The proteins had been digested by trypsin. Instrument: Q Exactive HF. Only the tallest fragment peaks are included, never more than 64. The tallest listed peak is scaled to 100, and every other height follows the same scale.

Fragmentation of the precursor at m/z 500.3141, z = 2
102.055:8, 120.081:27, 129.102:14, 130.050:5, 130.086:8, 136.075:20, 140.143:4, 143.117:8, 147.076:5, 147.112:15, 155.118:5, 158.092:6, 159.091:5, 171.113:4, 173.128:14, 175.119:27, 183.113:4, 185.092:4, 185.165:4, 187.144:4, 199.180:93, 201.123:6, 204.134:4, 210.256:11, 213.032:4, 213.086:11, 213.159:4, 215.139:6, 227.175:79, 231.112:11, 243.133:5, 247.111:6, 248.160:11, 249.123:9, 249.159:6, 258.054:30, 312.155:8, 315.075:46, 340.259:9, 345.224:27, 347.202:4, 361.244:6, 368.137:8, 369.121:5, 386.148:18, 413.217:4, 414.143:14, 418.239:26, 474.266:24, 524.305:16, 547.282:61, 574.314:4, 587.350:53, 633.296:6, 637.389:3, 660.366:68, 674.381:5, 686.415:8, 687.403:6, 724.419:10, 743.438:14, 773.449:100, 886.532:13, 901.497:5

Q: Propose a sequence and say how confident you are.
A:
* LLLLEATAR	very high, 99%

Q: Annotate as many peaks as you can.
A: 102.055 imm(E); 158.092 y1-NH3; 175.119 y1; 199.180 a2; 215.139 LE-CO internal; 227.175 b2; 243.133 LE internal; 340.259 b3; 347.202 y3; 418.239 y4; 547.282 y5; 660.366 y6; 773.449 y7; 886.532 y8

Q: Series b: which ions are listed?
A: b2 and b3.